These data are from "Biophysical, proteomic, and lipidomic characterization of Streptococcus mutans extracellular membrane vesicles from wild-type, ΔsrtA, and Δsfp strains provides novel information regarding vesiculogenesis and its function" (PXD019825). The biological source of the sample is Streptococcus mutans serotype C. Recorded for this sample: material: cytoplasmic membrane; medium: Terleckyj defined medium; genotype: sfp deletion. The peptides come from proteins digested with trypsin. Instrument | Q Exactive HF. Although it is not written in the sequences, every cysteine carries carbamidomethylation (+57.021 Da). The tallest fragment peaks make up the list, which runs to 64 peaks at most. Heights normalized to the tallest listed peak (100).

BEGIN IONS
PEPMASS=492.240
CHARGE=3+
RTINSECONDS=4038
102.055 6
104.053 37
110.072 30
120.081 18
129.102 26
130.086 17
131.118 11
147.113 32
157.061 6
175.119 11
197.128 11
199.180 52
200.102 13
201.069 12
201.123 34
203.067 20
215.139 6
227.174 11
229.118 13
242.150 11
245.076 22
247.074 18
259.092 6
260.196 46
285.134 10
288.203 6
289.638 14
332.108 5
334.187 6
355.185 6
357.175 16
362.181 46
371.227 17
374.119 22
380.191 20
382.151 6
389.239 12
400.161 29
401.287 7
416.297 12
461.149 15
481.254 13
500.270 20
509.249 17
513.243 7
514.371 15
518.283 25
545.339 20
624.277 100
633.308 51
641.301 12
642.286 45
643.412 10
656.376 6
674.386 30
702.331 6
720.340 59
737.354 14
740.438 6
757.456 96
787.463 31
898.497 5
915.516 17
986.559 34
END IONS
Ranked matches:
* ELHFDISDEELK: secure, 99%
Mods: none | Chemical formula: C65H99N15O24 | Calculated monoisotopic mass: 1473.6987 Da | Taxon: Streptococcus mutans
What each peak is: a1 = 102.055 | imm(H) = 110.072 | imm(F) = 120.081 | y1-18 = 129.102 | y1-17 = 130.086 | y1 = 147.113 | internal IS = 201.123 | internal SD = 203.067 | a2 = 215.139 | internal DI = 229.118 | internal DE = 245.076 | internal EE = 259.092 | y2 = 260.196 | internal HF = 285.134 | internal SDE = 332.108 | b3-18 = 362.181 | y3-18 = 371.227 | internal DEE = 374.119 | b3 = 380.191 | y3 = 389.239 | internal HFD = 400.161 | internal SDEE = 461.149 | y4-18 = 500.270 | b4-18 = 509.249 | internal LHFD = 513.243 | y4 = 518.283 | b5-18 = 624.277 | y5 = 633.308 | b5 = 642.286 | y6-18 = 702.331 | y6 = 720.340 | b6-18 = 737.354
Likely interfering peptide: MDLQAQLEELRK [z=3] - b2 = 247.074 | y3 = 416.297 | y4 = 545.339 | y5 = 674.386 | y6 = 787.463 | y8 = 986.559